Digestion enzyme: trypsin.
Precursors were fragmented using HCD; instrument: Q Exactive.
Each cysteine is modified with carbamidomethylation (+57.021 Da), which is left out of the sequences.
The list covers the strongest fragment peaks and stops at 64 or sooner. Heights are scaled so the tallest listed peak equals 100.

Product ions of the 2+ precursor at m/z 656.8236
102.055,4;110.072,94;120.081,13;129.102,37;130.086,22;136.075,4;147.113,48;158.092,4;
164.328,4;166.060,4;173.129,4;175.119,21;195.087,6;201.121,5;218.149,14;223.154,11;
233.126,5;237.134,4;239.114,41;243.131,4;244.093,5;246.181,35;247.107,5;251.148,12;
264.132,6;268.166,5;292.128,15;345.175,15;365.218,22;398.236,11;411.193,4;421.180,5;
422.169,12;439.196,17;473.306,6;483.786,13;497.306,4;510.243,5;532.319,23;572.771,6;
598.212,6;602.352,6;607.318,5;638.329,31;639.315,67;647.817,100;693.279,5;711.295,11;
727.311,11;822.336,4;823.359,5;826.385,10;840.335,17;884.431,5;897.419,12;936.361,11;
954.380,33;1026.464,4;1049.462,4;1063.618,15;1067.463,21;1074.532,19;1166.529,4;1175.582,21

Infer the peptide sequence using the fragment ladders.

Precursor: m/z 656.8236; charge: 2+; neutral mass: 1311.633 Da.

Take water plus a proton (19.018) as the start and read the y series from the C-terminus:
y1 147.113: +128.095 = K
y2 246.181: +99.068 = V
y4 473.306: +227.125 = tentatively A + R, or L/I + N, or Q + V, order unknown
y5 602.352: +129.046 = E
y? 1074.532: +472.180 = a gap, not read here
y? 1175.582: +101.050 = T
MH+ - last y ion: 137.06 = H

From a start of one proton (1.007), the b ions read from the N-terminal end:
b2 239.114: +238.107 = tentatively H + T, order unknown
b? 598.212: +359.098 = a gap, not read here
b? 711.295: +113.083 = L/I
b? 840.335: +129.040 = E
b? 954.380: +114.045 = N
b? 1067.463: +113.083 = L/I
b? 1166.529: +99.066 = V
Delta mass, final b ion to full peptide (MH+ minus water): 128.10 = K

These steps get as far as HT[gap 359.098]LENLVK, leaving the gaps open. Leu and Ile weigh the same, so both are written L.

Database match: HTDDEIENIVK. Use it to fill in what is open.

The gap of 359.098 is DDE, calculated 359.096.
Total: 1311.631 Da calculated, 1311.633 Da from the precursor.

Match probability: 0.99
Peak identities: [(147.113, "y1"), (246.181, "y2"), (473.306, "y4"), (602.352, "y5"), (1074.532, "y9"), (1175.582, "y10"), (239.114, "b2"), (598.212, "b5"), (711.295, "b6"), (840.335, "b7"), (954.380, "b8"), (1067.463, "b9"), (1166.529, "b10"), (129.102, "y1-H2O"), (130.086, "y1-NH3"), (693.279, "b6-H2O"), (822.336, "b7-H2O"), (936.361, "b8-H2O"), (1049.462, "b9-H2O"), (647.817, "prec-H2O 2+"), (244.093, "internal EN"), (102.055, "E immonium"), (110.072, "H immonium")]